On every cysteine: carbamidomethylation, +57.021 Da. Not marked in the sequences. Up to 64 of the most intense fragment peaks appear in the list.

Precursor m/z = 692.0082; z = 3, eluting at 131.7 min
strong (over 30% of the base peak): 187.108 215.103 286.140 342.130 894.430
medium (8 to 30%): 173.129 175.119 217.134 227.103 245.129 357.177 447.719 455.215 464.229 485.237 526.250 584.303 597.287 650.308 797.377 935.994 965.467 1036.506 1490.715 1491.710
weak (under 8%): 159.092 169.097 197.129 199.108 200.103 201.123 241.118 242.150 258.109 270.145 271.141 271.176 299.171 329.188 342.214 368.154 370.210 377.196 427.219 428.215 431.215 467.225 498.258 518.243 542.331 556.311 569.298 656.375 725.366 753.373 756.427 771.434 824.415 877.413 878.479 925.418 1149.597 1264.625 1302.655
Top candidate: DVAAAGVPEDLAAPFWSMAR
Conf.: very strong
Mods: none
Molecular formula: C93H140N24O28S
Calculated mass: 2072.9990 Da
Mass error: +1.8 ppm
Intensity explained: 83%
From protein: Glutamate--tRNA ligase 1 (gltX1, Q5LWB2)
Protein positions: 326-345
Taxon: Ruegeria pomeroyi
Fragment annotation: 159.092: imm. W, 169.097: internal-AP, 175.119: y1, 187.108: a2, 197.129: internal-VP, 199.108: internal-PE-CO, 200.103: internal-AAG, 215.103: b2, 217.134: internal-PF-CO, 227.103: internal-PE, 242.150: internal-VAA, 245.129: internal-PF, 271.141: internal-AAAG, 286.140: b3, 299.171: internal-AAGV, 342.130: internal-PED, 357.177: b4, 377.196: y3, 428.215: b5, 447.719: y7^2+, 455.215: internal-PEDL, 464.229: y4, 467.225: b6-H2O, 485.237: b6, 518.243: internal-PFWS, 526.250: internal-PEDLA, 556.311: a7, 584.303: b7, 597.287: internal-PEDLAA, 650.308: y5, 797.377: y6, 894.430: y7, 925.418: b10, 965.467: y8, 1036.506: y9, 1149.597: y10, 1264.625: y11, 1490.715: y13, 1491.710: y13 isotope

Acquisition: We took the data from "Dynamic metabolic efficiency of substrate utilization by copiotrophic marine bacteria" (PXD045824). The study covers Alteromonas macleodii and Ruegeria pomeroyi DSS-3. Sample details: strain: DSS-3; material: cells; medium: acetate. The protein sample was treated with trypsin for digestion. Measured on Orbitrap Fusion.